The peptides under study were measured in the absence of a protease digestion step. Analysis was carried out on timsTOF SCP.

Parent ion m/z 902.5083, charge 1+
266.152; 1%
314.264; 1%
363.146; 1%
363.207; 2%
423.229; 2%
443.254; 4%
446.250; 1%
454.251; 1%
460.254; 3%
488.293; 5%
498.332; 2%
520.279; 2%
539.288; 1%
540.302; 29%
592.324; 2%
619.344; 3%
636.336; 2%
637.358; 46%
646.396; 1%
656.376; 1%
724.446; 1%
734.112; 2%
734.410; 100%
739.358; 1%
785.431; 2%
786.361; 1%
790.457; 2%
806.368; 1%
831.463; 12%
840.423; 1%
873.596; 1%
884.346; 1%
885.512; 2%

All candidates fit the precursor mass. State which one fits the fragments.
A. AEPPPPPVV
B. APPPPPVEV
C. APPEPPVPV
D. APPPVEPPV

The answer is B, APPPPPVEV. Matched ions (b and y): 2 for A, 10 for B, 5 for C and 7 for D.

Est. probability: 0.99
Fragment assignments:
y(4): 443.254
y(5): 540.302
y(6): 637.358
y(7): 734.410
y(8): 831.463
b(3): 266.152
b(4): 363.207
b(5): 460.254
b(7): 656.376
b(8): 785.431
y(6)-18: 619.344
b(6)-18: 539.288
PPVE internal: 423.229
PPPPV internal: 488.293
PPPVE internal: 520.279